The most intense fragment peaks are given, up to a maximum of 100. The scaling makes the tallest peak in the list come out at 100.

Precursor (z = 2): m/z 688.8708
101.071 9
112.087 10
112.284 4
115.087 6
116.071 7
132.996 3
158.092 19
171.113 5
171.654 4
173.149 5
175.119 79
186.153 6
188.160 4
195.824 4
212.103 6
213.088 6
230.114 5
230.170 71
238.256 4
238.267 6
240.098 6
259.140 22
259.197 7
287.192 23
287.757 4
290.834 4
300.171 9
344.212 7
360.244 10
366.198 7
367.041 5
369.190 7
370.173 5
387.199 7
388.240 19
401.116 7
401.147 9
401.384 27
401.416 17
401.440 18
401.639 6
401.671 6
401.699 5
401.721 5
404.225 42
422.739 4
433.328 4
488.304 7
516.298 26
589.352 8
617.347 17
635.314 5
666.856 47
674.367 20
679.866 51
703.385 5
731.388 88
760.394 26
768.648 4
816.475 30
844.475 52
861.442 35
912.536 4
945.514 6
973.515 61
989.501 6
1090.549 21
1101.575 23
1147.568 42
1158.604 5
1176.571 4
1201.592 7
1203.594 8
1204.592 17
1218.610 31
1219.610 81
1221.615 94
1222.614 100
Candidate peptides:
- (tmt)-GTQTGGIEQTR [99%]
Modifications: a TMT 6/10/11-plex tag on the N-terminus | Molecular formula: C53[13C]4H98N17[15N]O21 | Calculated mass: 1375.7258 Da | Backbone bonds with an ion: 10 of 10 | From protein: Spen family transcriptional repressor (Spen, F1M816) | Residues: 3473-3483 | Organism: Rattus norvegicus | Order not fixed by the main ion series: none
Identified fragments:
Q immonium	101.07
R-NH3 immonium	112.09
y(1)-NH3	158.09
int(GI)	171.11
y(1)	175.12
int(TQ-H2O)	212.10
int(TQ)	230.11
whole tag	230.17
y(2)-NH3	259.14
a(1)	259.20
b(1)	287.19
a(2)	360.24
y(3)-NH3	387.20
b(2)	388.24
y(3)	404.23
a(3)	488.30
b(3)	516.30
a(4)	589.35
b(4)	617.35
b(5)	674.37
prec-H2O(2+)	679.87
b(6)	731.39
y(7)	760.39
a(7)	816.48
b(7)	844.48
y(8)	861.44
a(8)	945.51
b(8)	973.52
y(9)	989.50
y(10)	1090.55
b(9)	1101.58

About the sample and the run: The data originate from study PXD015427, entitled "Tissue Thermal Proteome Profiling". In terms of species, the sample is from Rattus norvegicus. Heated tissue or blood lysates processed with modified SP3, trypsin digestion, TMT10 labelling; shotgun LC-MS/MS on Q Exactive and Orbitrap Fusion Lumos. The protease here was trypsin. Fragmentation method: HCD.